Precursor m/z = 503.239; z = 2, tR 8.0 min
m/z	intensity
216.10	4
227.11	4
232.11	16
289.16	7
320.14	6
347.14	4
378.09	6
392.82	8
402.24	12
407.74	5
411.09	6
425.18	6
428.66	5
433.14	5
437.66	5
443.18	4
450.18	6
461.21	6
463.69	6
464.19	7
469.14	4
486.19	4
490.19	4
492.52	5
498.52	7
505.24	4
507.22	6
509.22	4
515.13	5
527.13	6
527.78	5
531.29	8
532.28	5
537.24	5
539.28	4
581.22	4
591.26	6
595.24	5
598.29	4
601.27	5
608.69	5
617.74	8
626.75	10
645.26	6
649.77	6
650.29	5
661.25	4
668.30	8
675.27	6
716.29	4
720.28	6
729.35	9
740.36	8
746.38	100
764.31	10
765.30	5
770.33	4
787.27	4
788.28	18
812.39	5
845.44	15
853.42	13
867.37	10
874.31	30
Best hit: C[+57.0215]VSQEGVAR - 0.99
PTMs: carbamidomethylation on C1; Formula: C39H68N14O15S; Backbone bonds with an ion: 5 of 8; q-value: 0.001; Organism: Homo sapiens; Neutral mass: 1004.463 Da
What each peak is: 232.11 a2 | 347.14 b3 | 402.24 y4 | 531.29 y5 | 729.35 y7-NH3 | 746.38 y7 | 845.44 y8

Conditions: The material is from Homo sapiens. Recorded for this sample: material: esophagogastric junction tissue. The proteins had been digested by trypsin. Instrument for these spectra: autoflex.